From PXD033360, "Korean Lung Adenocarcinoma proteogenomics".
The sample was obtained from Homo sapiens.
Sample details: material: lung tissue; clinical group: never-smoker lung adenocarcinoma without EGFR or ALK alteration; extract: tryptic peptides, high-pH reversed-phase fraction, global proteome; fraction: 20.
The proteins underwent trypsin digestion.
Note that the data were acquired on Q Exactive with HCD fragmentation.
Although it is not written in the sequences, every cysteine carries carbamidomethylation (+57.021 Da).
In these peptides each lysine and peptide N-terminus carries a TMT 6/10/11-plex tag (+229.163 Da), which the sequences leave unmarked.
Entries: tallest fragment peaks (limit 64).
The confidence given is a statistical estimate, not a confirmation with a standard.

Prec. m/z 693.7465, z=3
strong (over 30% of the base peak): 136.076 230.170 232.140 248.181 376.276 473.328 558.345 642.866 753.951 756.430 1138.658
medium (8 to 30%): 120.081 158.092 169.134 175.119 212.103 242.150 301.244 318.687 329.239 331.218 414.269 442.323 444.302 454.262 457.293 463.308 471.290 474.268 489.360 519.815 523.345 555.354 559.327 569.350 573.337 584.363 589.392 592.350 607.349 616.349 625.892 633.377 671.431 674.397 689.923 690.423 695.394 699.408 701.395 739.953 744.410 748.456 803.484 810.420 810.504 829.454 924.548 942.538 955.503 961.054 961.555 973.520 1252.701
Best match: TINLRNPVLQQVLEGR
Probability: 99%
Modifications: only the fixed ones
Organism: Homo sapiens
Neutral mass: 2078.218 Da
Order not shown by the fragments: L13-E14
Assignments: y1-NH3 at 158.092 | y1 at 175.119 | whole tag at 230.170 | y2 at 232.140 | b1 at 331.218 | b5++ at 414.269 | b2 at 444.302 | b6++ at 471.290 | y4 at 474.268 | b7++ at 519.815 | b3 at 558.345 | b8++ at 569.350 | y5 at 573.337 | b9++ at 625.892 | b4 at 671.431 | b10++ at 689.923 | b10++ isotope at 690.423 | y6 at 701.395 | b11++ at 753.951 | b12++ at 803.484 | b5-NH3 at 810.504 | y7 at 829.454 | b14++ at 924.548 | y8 at 942.538 | y10 at 1138.658 | y11 at 1252.701